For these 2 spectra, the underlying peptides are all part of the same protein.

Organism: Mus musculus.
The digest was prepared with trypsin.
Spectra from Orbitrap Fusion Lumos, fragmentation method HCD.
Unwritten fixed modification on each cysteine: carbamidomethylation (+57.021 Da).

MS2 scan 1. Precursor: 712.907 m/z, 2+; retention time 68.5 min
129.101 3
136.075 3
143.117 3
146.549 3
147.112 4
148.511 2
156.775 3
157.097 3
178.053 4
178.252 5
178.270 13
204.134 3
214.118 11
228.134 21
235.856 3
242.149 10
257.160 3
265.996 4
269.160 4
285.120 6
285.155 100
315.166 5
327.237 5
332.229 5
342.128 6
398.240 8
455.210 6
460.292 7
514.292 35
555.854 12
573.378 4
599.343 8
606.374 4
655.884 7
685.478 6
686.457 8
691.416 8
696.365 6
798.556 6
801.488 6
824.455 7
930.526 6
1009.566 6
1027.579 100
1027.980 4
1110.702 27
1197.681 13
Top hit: (+43.01)-AIGLPEDLIQKGK (strong)
Annotation: 147.112 = y1+, 204.134 = y2+, 332.229 = y3+, 460.292 = y4+, 573.378 = y5+, 686.457 = y6+, 801.488 = y7+, 930.526 = y8+, 1027.579 = y9+, 514.292 = y9++, 1197.681 = y11+, 599.343 = y11++, 655.884 = y12++, 228.134 = b2+, 285.155 = b3+, 398.240 = b4+, 129.101 = y1-H2O+, 1009.566 = y9-H2O+, 257.160 = a3+, 242.149 = int(IQ), 342.128 = int(PED), 455.210 = int(LPED)

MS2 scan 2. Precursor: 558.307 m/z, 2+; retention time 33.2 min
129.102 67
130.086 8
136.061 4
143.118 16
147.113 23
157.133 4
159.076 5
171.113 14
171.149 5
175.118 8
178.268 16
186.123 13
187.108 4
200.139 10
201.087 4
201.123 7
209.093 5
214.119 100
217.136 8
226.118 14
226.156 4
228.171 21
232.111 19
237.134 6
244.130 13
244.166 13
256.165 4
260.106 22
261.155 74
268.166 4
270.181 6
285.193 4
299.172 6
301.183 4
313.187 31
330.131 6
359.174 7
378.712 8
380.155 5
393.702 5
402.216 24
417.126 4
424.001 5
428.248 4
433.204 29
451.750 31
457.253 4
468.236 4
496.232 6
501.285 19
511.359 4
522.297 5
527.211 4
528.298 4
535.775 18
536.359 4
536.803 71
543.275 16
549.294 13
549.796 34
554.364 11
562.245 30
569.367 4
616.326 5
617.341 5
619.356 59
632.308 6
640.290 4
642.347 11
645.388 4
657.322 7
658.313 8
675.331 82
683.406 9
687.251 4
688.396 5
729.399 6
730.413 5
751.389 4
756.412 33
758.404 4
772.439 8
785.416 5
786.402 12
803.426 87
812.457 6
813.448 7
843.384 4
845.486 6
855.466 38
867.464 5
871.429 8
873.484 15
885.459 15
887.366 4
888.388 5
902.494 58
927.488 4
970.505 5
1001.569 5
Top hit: (+43.01)-AVVKLEGDNK (strong)
Annotation: 147.113 = y1+, 261.155 = y2+, 433.204 = y4+, 562.245 = y5+, 675.331 = y6+, 803.426 = y7+, 402.216 = y7++, 902.494 = y8+, 451.750 = y8++, 1001.569 = y9+, 501.285 = y9++, 214.119 = b2+, 313.187 = b3+, 554.364 = b5+, 683.406 = b6+, 129.102 = y1-H2O+, 130.086 = y1-NH3+, 244.130 = y2-NH3+, 657.322 = y6-H2O+, 785.416 = y7-H2O+, 786.402 = y7-NH3+, 393.702 = y7-NH3++, 885.459 = y8-NH3+, 536.359 = b5-H2O+, 186.123 = a2+, 285.193 = a3+, 549.796 = precursor-NH3++, 228.171 = int(VK), 428.248 = int(KLEG)

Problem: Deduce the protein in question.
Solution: Fatty acid-binding protein, liver (Fabp1, P12710).

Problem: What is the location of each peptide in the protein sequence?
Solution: AIGLPEDLIQKGK (21-33), AVVKLEGDNK (81-90).

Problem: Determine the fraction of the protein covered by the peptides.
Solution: 23 of the 127 residues, or 18%.